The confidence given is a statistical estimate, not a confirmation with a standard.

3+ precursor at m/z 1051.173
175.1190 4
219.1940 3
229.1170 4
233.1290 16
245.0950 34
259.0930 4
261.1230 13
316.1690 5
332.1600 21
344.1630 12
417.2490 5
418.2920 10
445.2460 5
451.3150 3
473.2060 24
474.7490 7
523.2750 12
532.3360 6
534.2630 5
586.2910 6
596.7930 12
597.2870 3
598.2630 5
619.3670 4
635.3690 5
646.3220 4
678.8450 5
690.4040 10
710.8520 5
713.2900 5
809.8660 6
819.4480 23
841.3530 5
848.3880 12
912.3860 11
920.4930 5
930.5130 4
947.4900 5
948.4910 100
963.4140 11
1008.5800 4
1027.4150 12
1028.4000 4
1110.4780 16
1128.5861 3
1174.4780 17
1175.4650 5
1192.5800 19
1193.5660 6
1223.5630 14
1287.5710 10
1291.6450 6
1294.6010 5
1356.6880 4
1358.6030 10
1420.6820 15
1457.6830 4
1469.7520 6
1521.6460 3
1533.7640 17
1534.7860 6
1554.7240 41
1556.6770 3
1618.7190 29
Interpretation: [iTRAQ8plex]-LNSAEEPM[Oxidation]VELPYALFDAQDEFM[Oxidation]R - 99%
Calculated monoisotopic mass: 3150.4833 Da; Matched intensity: 84%; Cleavages seen: 20 of 23; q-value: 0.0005; Precursor neutral mass: 3150.497 Da; Residues whose order the peaks leave open: P7-M8, E21-M23
Assignments: y(1) (175.1190), internal VE (229.1170), internal PY-CO (233.1290), internal PM[Oxidation] (245.0950), internal EE (259.0930), internal PY (261.1230), internal PYA (332.1600), internal PM[Oxidation]V (344.1630), b(1) (418.2920), internal LPYA (445.2460), internal EPM[Oxidation]V (473.2060), b(2) (532.3360), y(4)-CH4SO (534.2630), internal PM[Oxidation]VEL (586.2910), y(4) (598.2630), b(3) (619.3670), b(4) (690.4040), y(5) (713.2900), y(13)^2 (809.8660), b(5) (819.4480), y(6) (841.3530), y(7)-CH4SO (848.3880), y(7) (912.3860), a(6) (920.4930), b(6) (948.4910), y(8)-CH4SO (963.4140), y(8) (1027.4150), y(9)-CH4SO (1110.4780), b(8)-CH4SO (1128.5861), y(9) (1174.4780), b(8) (1192.5800), y(10)-CH4SO (1223.5630), y(10) (1287.5710), b(9) (1291.6450), y(11)-CH4SO (1294.6010), b(10)-CH4SO (1356.6880), y(11) (1358.6030), b(10) (1420.6820), y(12) (1521.6460), b(11) (1533.7640), y(13)-CH4SO (1554.7240), y(13) (1618.7190)

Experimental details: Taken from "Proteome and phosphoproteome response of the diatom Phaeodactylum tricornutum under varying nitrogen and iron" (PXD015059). This sample is of Phaeodactylum tricornutum origin. Recorded for this sample: material: cells. Peptides were generated by digestion with trypsin. Measurements were performed with LTQ Orbitrap Velos as the instrument.